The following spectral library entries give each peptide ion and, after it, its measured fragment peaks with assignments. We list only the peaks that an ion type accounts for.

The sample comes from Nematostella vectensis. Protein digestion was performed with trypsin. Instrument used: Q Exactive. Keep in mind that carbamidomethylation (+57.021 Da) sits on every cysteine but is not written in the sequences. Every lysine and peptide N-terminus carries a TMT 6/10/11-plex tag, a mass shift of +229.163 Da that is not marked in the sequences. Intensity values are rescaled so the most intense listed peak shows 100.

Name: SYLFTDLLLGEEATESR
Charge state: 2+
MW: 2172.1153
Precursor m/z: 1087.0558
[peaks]
102.054 / 4 imm. E
112.086 / 9 imm. R-NH3
120.079 / 9 imm. F
136.074 / 6 imm. Y
157.106 / 4 y_1-H2O
158.090 / 13 y_1-NH3
175.117 / 46 y_1
187.069 / 6 internal GE
217.079 / 4 internal TD
227.173 / 3 internal LL
230.167 / 100 intact tag
231.095 / 3 internal TE
245.121 / 13 y_2-NH3
262.147 / 76 y_2
289.203 / 22 a_1
316.109 / 4 internal GEE
317.198 / 75 b_1
330.162 / 3 internal TDL
364.145 / 3 internal FTD
391.190 / 5 y_3
452.265 / 32 a_2
462.249 / 10 b_2-H2O
475.213 / 3 y_4-NH3
480.259 / 92 b_2
492.236 / 6 y_4
563.271 / 35 y_5
565.348 / 27 a_3
593.342 / 74 b_3
692.312 / 24 y_6
712.414 / 11 a_4
740.409 / 37 b_4
813.461 / 4 a_5
821.354 / 4 y_7
841.454 / 13 b_5
861.347 / 4 y_8-NH3
878.373 / 34 y_8
938.471 / 5 b_6-H2O
956.480 / 81 b_6
991.456 / 27 y_9
1041.567 / 3 a_7
1069.563 / 38 b_7
1104.539 / 16 y_10
1182.646 / 31 b_8
1199.612 / 3 y_11-H2O
1217.622 / 48 y_11
1295.728 / 9 b_9
1315.629 / 3 y_12-NH3
1332.645 / 13 y_12
1352.746 / 3 b_10
1433.694 / 18 y_13
1481.788 / 4 b_11
1580.762 / 19 y_14
1693.850 / 8 y_15
1856.895 / 3 y_16
Confidence: 99%

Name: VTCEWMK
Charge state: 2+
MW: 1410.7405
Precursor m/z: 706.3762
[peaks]
102.055 / 1 imm. E
133.042 / 3 imm. C(cam)
230.169 / 100 intact tag
301.242 / 21 a_1
329.237 / 22 b_1
376.274 / 33 y_1
391.127 / 4 internal TCE
402.290 / 2 a_2
430.285 / 9 b_2
476.157 / 1 internal CEW
507.314 / 15 y_2
562.319 / 4 a_3
577.204 / 2 internal TCEW
590.315 / 5 b_3
691.362 / 6 a_4
693.393 / 17 y_3
697.366 / 5 precursor-H2O++
719.357 / 17 b_4
804.420 / 1 y_4-H2O
822.435 / 7 y_4
877.440 / 7 a_5
905.435 / 12 b_5
982.462 / 8 y_5
1008.479 / 2 a_6
1036.476 / 9 b_6
1083.513 / 24 y_6
Confidence: 99%

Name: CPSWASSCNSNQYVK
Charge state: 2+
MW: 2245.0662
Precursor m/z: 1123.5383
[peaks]
136.075 / 3 imm. Y
159.076 / 2 internal AS
159.091 / 7 imm. W
185.092 / 3 internal PS
202.082 / 2 internal NS
230.169 / 100 intact tag
353.160 / 4 internal PSW-H2O
362.112 / 2 internal SCN
362.204 / 54 a_1
371.171 / 3 internal PSW
376.274 / 63 y_1
390.199 / 82 b_1
442.207 / 3 internal PSWA
475.343 / 27 y_2
487.253 / 2 b_2
546.291 / 3 a_3
556.275 / 3 b_3-H2O
574.284 / 14 b_3
638.405 / 22 y_3
732.366 / 14 a_4
742.349 / 3 b_4-H2O
749.442 / 4 y_4-NH3
760.362 / 15 b_4
766.462 / 7 y_4
831.397 / 18 b_5
880.508 / 5 y_5
918.434 / 8 b_6
967.540 / 7 y_6
977.469 / 3 a_7
1005.464 / 4 b_7
1081.583 / 7 y_7
1165.497 / 3 b_8
1241.610 / 3 y_8
1279.540 / 3 b_9
1311.621 / 3 y_9-NH3
1328.649 / 6 y_9
1366.559 / 2 b_10
1398.644 / 3 y_10-NH3
1415.666 / 8 y_10
1480.597 / 2 b_11
1486.712 / 10 y_11
1608.663 / 3 b_12
1672.791 / 2 y_12
1771.735 / 2 b_13
1839.848 / 3 y_14-NH3
1840.859 / 6 y_14-NH3 isotope
1856.872 / 5 y_14
Confidence: 99%

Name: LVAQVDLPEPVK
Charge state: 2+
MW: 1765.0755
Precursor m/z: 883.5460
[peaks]
101.071 / 6 imm. Q
102.055 / 5 imm. E
230.169 / 100 intact tag
299.170 / 2 internal VAQ
315.258 / 13 a_1
343.253 / 33 b_1
376.274 / 58 y_1
414.326 / 5 a_2
442.321 / 27 b_2
513.358 / 17 b_3
572.394 / 55 y_3
613.421 / 4 a_4
624.389 / 14 b_4-NH3
641.415 / 28 b_4
683.426 / 2 y_4-H2O
701.437 / 4 y_4
712.488 / 3 a_5
740.484 / 12 b_5
798.489 / 39 y_5
855.511 / 46 b_6
911.573 / 19 y_6
940.599 / 3 a_7
968.595 / 18 b_7
1026.599 / 10 y_7
1125.669 / 6 y_8
1194.689 / 8 b_9
1253.728 / 3 y_9
1324.762 / 5 y_10
1423.829 / 3 y_11
Confidence: 99%

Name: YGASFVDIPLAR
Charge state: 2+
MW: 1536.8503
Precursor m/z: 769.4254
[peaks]
112.086 / 5 imm. R-NH3
120.079 / 7 imm. F
136.074 / 3 imm. Y
157.106 / 2 y_1-H2O
158.090 / 5 y_1-NH3
175.117 / 42 y_1
183.147 / 9 internal IP-CO
211.142 / 10 internal IP
215.100 / 1 internal VD
229.127 / 5 y_2-NH3
230.167 / 57 intact tag
235.105 / 1 internal SF
246.153 / 4 y_2
282.178 / 6 internal PLA
324.225 / 1 internal IPL
342.209 / 2 y_3-NH3
362.166 / 2 internal FVD
365.234 / 13 a_1
393.228 / 16 b_1
439.261 / 15 y_4-NH3
449.198 / 1 internal SFVD
450.249 / 8 b_2
456.287 / 20 y_4
493.291 / 6 a_3
521.286 / 11 b_3
552.343 / 5 y_5-NH3
569.370 / 100 y_5
580.322 / 2 a_4
590.306 / 2 b_4-H2O
608.317 / 11 b_4
667.370 / 1 y_6-NH3
684.396 / 4 y_6
727.389 / 6 a_5
737.369 / 3 b_5-H2O
755.383 / 17 b_5
760.417 / 3 precursor-H2O++
783.462 / 2 y_7
826.457 / 2 a_6
854.450 / 7 b_6
930.526 / 3 y_8
951.465 / 2 b_7-H2O
969.476 / 84 b_7
1017.562 / 5 y_9
1054.561 / 2 a_8
1082.559 / 14 b_8
1088.599 / 4 y_10
1145.617 / 16 y_11
1292.697 / 2 b_10
Confidence: 99%